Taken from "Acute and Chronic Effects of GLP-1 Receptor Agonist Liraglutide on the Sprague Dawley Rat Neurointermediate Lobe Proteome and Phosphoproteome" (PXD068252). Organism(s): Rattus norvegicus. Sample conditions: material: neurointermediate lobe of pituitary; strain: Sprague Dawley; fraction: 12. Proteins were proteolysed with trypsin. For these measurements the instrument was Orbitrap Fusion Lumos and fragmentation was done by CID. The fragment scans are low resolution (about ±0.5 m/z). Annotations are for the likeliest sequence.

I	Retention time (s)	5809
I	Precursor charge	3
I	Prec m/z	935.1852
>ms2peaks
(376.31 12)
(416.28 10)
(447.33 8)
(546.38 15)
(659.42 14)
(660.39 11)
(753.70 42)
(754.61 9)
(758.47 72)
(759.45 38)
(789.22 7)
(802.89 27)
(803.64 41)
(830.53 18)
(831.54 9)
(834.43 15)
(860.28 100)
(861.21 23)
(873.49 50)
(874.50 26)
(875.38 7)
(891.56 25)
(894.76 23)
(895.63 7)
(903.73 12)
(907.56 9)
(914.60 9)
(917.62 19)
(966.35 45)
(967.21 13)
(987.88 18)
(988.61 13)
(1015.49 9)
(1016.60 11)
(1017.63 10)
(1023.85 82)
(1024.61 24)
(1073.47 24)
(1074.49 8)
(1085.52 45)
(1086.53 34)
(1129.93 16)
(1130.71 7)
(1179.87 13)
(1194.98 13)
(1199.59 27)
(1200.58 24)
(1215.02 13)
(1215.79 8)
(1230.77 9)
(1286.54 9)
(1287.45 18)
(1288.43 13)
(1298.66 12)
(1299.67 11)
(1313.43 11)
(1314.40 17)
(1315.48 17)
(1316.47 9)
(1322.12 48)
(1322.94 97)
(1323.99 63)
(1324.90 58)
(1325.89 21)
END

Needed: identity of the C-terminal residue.
R, arginine.

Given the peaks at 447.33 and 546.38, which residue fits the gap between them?
Delta = 99.05; match: valine (V) (residue mass 99.07).

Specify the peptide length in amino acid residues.
A total of 22 residues.

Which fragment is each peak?
* 860.28 = b11++
* 1023.85 = b14++
* 758.47 = y8+
* 873.49 = y9+
* 966.35 = b13++
* 1085.52 = y11+
* 753.70 = b9++ or y19+++
* 759.45 = y8+ isotope
* 1086.53 = y11+ isotope
* 1199.59 = y12+
* 874.50 = y9+ isotope
* 1200.58 = y12+ isotope
* 894.76 = y15++
* 830.53 = b6+
* 987.88 = y16++
* 1129.93 = y19++ or b17++
* 546.38 = b3+
* 659.42 = y7+
* 1194.98 = b18++
* 988.61 = y10+ or a7+
* 376.31 = b1+
* 1298.66 = y13+
* 1299.67 = y13+ isotope
* 1016.60 = b7+
* 416.28 = y4+
* 831.54 = b6+ isotope
* 447.33 = b2+

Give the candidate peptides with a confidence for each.
[TMTpro]-AAVNGLWGK[TMTpro]VNPDDVGGEALGR
How sure: near certain

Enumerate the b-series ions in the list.
b1, b2, b3, b6, b7, b11, b13, b14 and b18.

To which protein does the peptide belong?
Hemoglobin subunit beta-1 (Hbb, P02091), residues 10 to 31; number of other genes with the same peptide: 1.

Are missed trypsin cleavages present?
The chain stayed uncut after K9, which makes 1.

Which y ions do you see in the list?
y4, y7, y8, y9, y11, y12, y13, y15 and y16.